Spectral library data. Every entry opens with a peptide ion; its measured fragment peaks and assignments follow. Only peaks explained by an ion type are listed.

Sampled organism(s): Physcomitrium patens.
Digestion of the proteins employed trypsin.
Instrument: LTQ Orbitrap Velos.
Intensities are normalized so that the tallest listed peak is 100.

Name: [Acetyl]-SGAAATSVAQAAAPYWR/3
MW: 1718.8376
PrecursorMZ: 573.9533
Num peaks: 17
169.060 5 b2-H2O
175.119 3 y1
187.072 2 b2
200.103 2 int(AQ)
230.113 4 a3
240.098 1 b3-H2O
258.108 16 b3
329.145 10 b4
524.262 3 y3
604.289 11 y4-NH3
621.313 92 y4
692.351 55 y5
763.389 85 y6
834.426 100 y7
945.451 18 y8-NH3
962.483 48 y8
1033.516 77 y9
Certainty: confident, 99%